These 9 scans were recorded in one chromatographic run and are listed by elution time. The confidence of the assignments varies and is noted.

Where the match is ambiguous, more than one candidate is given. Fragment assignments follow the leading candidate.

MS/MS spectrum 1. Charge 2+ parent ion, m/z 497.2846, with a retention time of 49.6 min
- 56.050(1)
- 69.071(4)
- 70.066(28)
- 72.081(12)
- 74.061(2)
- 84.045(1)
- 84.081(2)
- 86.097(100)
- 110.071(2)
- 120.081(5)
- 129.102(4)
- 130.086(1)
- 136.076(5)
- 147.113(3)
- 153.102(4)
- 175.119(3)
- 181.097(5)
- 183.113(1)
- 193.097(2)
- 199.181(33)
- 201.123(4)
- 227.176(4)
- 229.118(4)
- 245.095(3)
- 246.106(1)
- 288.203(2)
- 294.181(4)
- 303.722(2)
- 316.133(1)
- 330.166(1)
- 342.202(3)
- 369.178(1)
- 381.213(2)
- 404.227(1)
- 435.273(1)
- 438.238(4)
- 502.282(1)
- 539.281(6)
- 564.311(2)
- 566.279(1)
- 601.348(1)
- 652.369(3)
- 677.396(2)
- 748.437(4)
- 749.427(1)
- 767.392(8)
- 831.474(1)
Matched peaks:
74.061 imm. T
84.081 imm. K-NH3
86.097 imm. L/I
120.081 imm. F
129.102 y1-H2O
130.086 y1-NH3
147.113 y1
199.181 a2
201.123 internal ID-CO
227.176 b2
229.118 internal ID
294.181 y2
330.166 internal DIT
342.202 b3
381.213 y3
438.238 y4
539.281 y5
652.369 y6
767.392 y7
Peptide call: IIDITGSFK (very strong)
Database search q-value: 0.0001; Residues the ladder does not order: none

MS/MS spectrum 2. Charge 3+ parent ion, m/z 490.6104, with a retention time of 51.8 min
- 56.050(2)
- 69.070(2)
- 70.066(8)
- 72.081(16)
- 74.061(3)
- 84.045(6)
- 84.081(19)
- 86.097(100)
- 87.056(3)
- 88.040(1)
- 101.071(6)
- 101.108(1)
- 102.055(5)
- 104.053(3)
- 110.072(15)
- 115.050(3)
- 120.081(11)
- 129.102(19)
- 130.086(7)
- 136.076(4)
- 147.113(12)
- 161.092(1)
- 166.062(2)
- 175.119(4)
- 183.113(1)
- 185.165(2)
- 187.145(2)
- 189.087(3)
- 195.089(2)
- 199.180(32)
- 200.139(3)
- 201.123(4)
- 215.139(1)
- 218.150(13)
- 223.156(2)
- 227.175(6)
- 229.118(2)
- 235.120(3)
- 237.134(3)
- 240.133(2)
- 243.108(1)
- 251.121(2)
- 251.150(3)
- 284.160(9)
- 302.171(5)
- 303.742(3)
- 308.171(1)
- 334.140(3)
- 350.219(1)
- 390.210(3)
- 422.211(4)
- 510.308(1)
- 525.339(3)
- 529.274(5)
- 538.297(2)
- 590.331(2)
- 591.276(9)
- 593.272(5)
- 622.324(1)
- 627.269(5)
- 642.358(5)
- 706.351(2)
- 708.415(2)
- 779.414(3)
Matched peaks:
72.081 imm. V
74.061 imm. T
84.045 imm. E-H2O
86.097 imm. L/I
102.055 imm. E
104.053 imm. M
110.072 imm. H
161.092 internal TS-CO
175.119 y1
183.113 internal SL-H2O
187.145 internal IT-CO
189.087 internal TS
199.180 a2
201.123 internal SL
215.139 internal IT
223.156 internal HL-CO
227.175 b2
237.134 internal VH
251.150 internal HL
284.160 internal ITS-H2O
302.171 internal ITS
350.219 internal LVH
390.210 y7-CH4SO²⁺
422.211 y7²⁺
529.274 y5-CH4SO
590.331 y11-CH4SO²⁺
593.272 y5
622.324 y11²⁺
642.358 y6-CH4SO
706.351 y6
779.414 y7-CH4SO
Peptide call: LITSLVHLAEAM(ox)R (strong)
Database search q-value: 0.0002; Organism: Fructobacillus tropaeoli; Residues the ladder does not order: T3-V6, A9-M12

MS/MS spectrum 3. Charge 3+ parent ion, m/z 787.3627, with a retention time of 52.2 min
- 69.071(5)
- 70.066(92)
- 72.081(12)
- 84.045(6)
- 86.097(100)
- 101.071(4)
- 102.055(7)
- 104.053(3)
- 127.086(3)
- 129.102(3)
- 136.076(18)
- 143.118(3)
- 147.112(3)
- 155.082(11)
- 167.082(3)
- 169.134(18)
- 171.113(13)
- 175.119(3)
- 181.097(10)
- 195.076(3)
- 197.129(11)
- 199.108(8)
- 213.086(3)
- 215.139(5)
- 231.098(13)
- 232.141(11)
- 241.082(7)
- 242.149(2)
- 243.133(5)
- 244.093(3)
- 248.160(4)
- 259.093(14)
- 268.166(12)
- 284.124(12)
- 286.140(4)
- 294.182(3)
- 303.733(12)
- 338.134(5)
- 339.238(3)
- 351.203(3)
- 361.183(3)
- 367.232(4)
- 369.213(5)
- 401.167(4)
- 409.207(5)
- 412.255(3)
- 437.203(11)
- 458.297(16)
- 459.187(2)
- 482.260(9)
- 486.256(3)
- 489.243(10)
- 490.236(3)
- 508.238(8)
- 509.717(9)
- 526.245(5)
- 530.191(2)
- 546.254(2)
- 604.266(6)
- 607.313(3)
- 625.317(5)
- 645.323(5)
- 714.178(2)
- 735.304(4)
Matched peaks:
70.066 imm. P
72.081 imm. V
84.045 imm. E-H2O
86.097 imm. L/I
101.071 imm. Q
102.055 a1
104.053 imm. M
127.086 internal PG-CO
136.076 imm. Y
143.118 internal VA-CO
155.082 internal PG
169.134 internal PV-CO
171.113 internal VA
175.119 y1
181.097 y3²⁺
197.129 internal PV
199.108 internal PT
215.139 internal TI
231.098 a2
232.141 y2
241.082 b2-H2O
242.149 internal IGA
244.093 internal DQ
259.093 b2
268.166 internal PVA
284.124 internal PGE
286.140 internal AVD
338.134 b3-H2O
361.183 y3
367.232 internal PVAV
369.213 internal PTIG
437.203 b4-H2O
482.260 internal PVAVD
489.243 y4
508.238 b5-H2O
509.717 y9²⁺
526.245 b5
530.191 internal PGEMD
604.266 y5
607.313 b6-H2O
625.317 b6
645.323 internal PVAVDY
735.304 y6
Peptide call: EEPVAVDYPTIGAPGEMDQEGR (strong)
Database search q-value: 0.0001; Organism: Fructobacillus tropaeoli; Residues the ladder does not order: P3-A5, D7-A13, P14-E16

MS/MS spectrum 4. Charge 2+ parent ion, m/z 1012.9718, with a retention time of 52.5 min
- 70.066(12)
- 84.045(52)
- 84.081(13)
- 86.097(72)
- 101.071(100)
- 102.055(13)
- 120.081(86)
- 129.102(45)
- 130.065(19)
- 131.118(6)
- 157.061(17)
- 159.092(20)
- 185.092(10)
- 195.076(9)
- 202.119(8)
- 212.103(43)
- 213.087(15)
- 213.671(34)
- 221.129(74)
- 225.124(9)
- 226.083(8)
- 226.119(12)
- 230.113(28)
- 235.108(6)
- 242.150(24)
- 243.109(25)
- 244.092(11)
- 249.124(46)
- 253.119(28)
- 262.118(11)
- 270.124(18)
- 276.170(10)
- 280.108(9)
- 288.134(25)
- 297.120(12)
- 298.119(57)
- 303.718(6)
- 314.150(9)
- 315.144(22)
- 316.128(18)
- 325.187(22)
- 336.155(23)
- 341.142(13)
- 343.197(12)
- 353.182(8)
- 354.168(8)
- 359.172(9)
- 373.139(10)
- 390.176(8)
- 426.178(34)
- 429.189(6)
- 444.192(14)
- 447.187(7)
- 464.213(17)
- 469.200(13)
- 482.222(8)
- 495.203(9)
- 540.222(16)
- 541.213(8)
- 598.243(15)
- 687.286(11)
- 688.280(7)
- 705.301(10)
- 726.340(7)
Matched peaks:
70.066 imm. P
84.045 imm. E-H2O
84.081 imm. K-NH3
86.097 imm. L/I
101.071 imm. Q
102.055 a1
120.081 imm. F
159.092 imm. W
235.108 y2-H2O
253.119 y2
288.134 a2
298.119 b2-H2O
316.128 b2
325.187 internal LQT-H2O
336.155 y3-H2O
343.197 internal LQT
354.168 y3
373.139 internal DQE
390.176 internal QNF
426.178 b3-H2O
429.189 internal WQN
444.192 b3
464.213 y4-H2O
482.222 y4
540.222 b4-H2O
541.213 b4-NH3
687.286 b5-H2O
688.280 b5-NH3
705.301 b5
Peptide call: EWQNFKPQDQELQTFS (strong)
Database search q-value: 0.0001; Residues the ladder does not order: E1-W2, N4-F5, K6-L12, F15-S16

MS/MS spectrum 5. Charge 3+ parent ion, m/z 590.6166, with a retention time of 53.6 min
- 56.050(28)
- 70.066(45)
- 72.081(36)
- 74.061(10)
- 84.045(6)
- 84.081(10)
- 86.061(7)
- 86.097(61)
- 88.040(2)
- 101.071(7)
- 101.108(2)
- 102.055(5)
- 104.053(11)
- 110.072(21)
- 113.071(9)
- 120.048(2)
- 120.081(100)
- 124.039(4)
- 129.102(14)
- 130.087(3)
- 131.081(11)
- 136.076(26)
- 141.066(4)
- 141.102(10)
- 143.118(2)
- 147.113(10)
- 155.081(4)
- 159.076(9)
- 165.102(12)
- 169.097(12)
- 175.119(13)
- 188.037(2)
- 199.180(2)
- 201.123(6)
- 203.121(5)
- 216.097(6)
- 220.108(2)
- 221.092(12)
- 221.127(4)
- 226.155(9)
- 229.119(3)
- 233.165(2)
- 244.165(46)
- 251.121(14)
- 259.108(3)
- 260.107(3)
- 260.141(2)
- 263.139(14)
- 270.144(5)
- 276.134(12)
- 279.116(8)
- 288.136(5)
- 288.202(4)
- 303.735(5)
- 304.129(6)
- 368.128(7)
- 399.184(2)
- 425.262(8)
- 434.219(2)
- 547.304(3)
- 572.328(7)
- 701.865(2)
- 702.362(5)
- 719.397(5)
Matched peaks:
70.066 imm. P
74.061 imm. T
84.045 imm. E-H2O
86.097 imm. L/I
88.040 imm. D
102.055 imm. E
104.053 imm. M
110.072 imm. H
120.081 imm. F
136.076 imm. Y
141.102 internal PA-CO
169.097 internal PA
175.119 y1
201.123 internal DI-CO
221.092 b2
229.119 internal DI
270.144 internal PAT
288.202 y2
304.129 b3-CH4SO
368.128 b3
399.184 internal PATE
425.262 y3
572.328 y4
701.865 y12²⁺
719.397 y5
Peptide call: YGM(ox)PATEGDIFFHIR (very strong)
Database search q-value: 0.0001; Residues the ladder does not order: Y1-G2, P4-I10

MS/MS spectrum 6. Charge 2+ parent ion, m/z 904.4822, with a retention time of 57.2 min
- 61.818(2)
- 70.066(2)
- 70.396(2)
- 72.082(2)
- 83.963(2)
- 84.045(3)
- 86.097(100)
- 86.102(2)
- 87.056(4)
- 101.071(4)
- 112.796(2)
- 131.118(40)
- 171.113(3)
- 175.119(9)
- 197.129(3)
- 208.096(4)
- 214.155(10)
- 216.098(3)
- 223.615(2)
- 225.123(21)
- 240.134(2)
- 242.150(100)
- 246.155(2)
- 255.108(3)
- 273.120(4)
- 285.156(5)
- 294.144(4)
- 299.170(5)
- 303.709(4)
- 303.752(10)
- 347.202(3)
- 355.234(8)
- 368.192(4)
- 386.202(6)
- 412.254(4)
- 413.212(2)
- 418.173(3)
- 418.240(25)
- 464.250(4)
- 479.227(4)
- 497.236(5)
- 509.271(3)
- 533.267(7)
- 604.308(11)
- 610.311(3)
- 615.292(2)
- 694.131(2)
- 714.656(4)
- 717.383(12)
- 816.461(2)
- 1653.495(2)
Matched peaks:
72.082 imm. V
84.045 imm. Q-NH3
86.097 imm. L/I
87.056 imm. N
101.071 imm. Q
171.113 internal LG
175.119 y1
214.155 a2
216.098 internal NT
225.123 b2-NH3
242.150 b2
246.155 y2
255.108 internal GNT-H2O
273.120 internal GNT
285.156 internal LGN
299.170 internal QLG
347.202 y3
355.234 b3
386.202 internal LGNT
412.254 b4
413.212 internal QLGN
418.240 y4
509.271 b5-NH3
533.267 y5
604.308 y6
717.383 y7
816.461 y8
Peptide call: LQLGNTYTTVLADATAR (very strong)
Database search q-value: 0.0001; Organism: Fructobacillus tropaeoli; Residues the ladder does not order: L1-Q2, N5-T9

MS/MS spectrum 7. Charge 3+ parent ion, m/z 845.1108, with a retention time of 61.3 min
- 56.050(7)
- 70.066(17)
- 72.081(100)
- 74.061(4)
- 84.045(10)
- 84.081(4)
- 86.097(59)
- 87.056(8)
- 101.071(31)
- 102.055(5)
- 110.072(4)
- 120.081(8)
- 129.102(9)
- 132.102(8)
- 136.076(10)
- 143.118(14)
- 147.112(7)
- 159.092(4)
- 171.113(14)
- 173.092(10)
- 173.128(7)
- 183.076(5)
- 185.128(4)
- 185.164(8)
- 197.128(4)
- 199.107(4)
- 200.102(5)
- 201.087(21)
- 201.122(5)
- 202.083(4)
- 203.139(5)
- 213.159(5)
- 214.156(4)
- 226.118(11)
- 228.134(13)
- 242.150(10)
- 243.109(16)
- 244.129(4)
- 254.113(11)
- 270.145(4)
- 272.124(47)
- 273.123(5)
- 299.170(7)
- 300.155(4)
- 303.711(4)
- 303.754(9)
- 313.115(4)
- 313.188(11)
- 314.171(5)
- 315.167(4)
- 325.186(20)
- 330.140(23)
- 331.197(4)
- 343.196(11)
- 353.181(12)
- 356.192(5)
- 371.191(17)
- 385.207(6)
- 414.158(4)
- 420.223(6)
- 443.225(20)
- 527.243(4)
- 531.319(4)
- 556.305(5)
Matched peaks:
70.066 imm. P
72.081 imm. V
74.061 y1²⁺
84.045 imm. E-H2O
84.081 imm. K-NH3
86.097 imm. L/I
87.056 imm. N
101.071 imm. Q
102.055 a1
129.102 y1-H2O
136.076 imm. Y
143.118 internal AV-CO
147.112 y1
171.113 internal AV
173.092 a2
173.128 internal LS-CO
183.076 b2-H2O
185.164 internal VL-CO
199.107 internal PT
201.087 b2
201.122 internal LS
202.083 internal SN
213.159 internal VL
214.156 internal QI-CO
242.150 internal QI
243.109 internal NQ
244.129 a3
254.113 b3-H2O
270.145 internal PTA
272.124 b3
315.167 y5-NH3²⁺
330.140 internal SNQ
343.196 a4
353.181 b4-H2O
356.192 internal NQI
371.191 b4
443.225 internal LSNQ
531.319 y4
Peptide call: EAAVLSNQIPTAVYDTLTDRVEK (weak)

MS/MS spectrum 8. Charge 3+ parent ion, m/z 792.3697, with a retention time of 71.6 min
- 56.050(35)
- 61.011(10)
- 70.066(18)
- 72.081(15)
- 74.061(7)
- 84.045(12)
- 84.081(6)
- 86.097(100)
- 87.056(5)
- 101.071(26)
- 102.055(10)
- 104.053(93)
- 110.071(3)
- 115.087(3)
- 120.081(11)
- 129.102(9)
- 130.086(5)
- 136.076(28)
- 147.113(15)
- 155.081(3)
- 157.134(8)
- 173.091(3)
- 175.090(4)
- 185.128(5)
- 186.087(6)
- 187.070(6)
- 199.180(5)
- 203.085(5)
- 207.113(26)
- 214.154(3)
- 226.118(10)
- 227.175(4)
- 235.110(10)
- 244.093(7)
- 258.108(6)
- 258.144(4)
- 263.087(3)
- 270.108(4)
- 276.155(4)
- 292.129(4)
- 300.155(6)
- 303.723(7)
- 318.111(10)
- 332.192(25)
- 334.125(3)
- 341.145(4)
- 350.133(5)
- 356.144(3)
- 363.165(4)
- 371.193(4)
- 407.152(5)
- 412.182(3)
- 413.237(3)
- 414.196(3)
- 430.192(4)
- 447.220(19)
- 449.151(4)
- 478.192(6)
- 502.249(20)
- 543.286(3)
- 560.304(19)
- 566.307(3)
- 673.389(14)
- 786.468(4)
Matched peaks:
74.061 y1²⁺
84.045 imm. Q-NH3
84.081 imm. K-NH3
86.097 imm. L/I
101.071 imm. Q
104.053 imm. M
129.102 y1-H2O
130.086 y1-NH3
136.076 imm. Y
147.113 y1
155.081 internal AT-H2O
157.134 internal AL-CO
173.091 internal AT
175.090 internal AM-CO
185.128 internal AL
186.087 internal GQ
187.070 internal AD
199.180 internal LI-CO
203.085 internal AM
207.113 a2
227.175 internal LI
235.110 b2
244.093 internal QD
258.108 internal ADA
258.144 y2-NH3
263.087 internal MM
292.129 internal YQ
300.155 internal DAL
318.111 internal MAD
332.192 y3
334.125 internal AMM
350.133 internal DYA
363.165 b3
371.193 internal ADAL
413.237 internal DALI
414.196 internal LDGQ
430.192 y4-NH3
447.220 y4
449.151 internal MMAD
478.192 b4
560.304 y5
673.389 y6
786.468 y7
Peptide call: AYQDYADATAMMADALILDGQK (strong)
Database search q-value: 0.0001; Organism: Fructobacillus tropaeoli; Residues the ladder does not order: A1-Y2, Y5-A15, G20-Q21

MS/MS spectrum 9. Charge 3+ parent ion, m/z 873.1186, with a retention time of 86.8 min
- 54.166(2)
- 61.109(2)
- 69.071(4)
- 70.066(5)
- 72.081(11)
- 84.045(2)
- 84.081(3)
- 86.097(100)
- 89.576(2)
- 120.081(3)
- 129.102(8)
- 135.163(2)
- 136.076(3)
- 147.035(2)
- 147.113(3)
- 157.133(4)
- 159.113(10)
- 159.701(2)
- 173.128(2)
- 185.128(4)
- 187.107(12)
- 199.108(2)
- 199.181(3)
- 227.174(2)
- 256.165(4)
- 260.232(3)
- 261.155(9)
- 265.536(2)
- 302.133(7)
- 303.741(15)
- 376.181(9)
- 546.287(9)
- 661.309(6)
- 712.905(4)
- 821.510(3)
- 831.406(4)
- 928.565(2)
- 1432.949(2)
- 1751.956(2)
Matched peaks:
70.066 imm. P
72.081 imm. V
84.081 imm. K-NH3
86.097 imm. L/I
129.102 y1-H2O
136.076 imm. Y
147.113 y1
157.133 internal AL-CO
159.113 a2
185.128 internal AL
187.107 b2
199.108 internal PT
199.181 internal IL-CO
227.174 internal IL
256.165 internal ALA
261.155 y2
302.133 b3
376.181 y3
546.287 y5
661.309 y6
Peptide call: SVDPTTNPYTALAAILSAGLDGIDNK (strong)
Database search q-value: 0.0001; Organism: Fructobacillus tropaeoli; Residues the ladder does not order: S1-V2, P4-L20, G22-I23

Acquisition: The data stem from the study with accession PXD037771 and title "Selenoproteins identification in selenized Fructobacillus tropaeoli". In terms of species, the sample is from Fructobacillus tropaeoli. Cell-free extract separated by SEC (Superdex 200) with ICP-MS detection of Se; main peak collected, reduced (DTT), alkylated (iodoacetamide), trypsin digested on filter; nanoLC C18 90 min gradient, Q Exactive HF MS/MS. Sample details: strain: CRL 2034; material: cell-free extract; medium: MRSf; time: 24 h growth; extract: size-exclusion chromatography selenium peak fraction, trypsin digest. Proteolysis: trypsin. Which instrument and fragmentation? Q Exactive HF and HCD.